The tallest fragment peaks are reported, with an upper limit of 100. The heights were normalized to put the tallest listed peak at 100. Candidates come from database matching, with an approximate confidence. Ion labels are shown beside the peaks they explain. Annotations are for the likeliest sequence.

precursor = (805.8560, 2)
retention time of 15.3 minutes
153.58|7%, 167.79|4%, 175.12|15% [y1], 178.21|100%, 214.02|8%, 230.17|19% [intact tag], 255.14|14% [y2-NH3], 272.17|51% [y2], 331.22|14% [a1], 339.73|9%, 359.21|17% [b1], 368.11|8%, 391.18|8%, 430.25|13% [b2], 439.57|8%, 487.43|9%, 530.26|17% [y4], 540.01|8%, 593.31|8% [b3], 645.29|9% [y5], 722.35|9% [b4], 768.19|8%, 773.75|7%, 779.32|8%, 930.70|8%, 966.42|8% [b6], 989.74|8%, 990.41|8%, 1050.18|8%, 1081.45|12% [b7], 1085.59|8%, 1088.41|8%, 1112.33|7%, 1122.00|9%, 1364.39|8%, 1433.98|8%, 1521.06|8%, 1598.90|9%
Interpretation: [TMT6plex]-EAYEEDDEEPR - 99%
Theoretical neutral mass: 1609.6947 Da
Error: +1.7 ppm
Explained intensity: 42%
Bonds covered: 8 of 10
Protein: DnaJ homolog subfamily A member 4 (Dnaja4, Q9JMC3)
Organism: Mus musculus
Neutral mass: 1609.697 Da

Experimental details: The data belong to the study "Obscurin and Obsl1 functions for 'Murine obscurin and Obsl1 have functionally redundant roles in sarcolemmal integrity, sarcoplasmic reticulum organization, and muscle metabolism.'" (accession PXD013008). The origin of the sample is Mus musculus. Sample details: run type: fraction series; material: tibialis anterior muscle. Proteins were digested with trypsin. Peptides were fragmented with HCD and the spectra were recorded on LTQ Orbitrap Elite.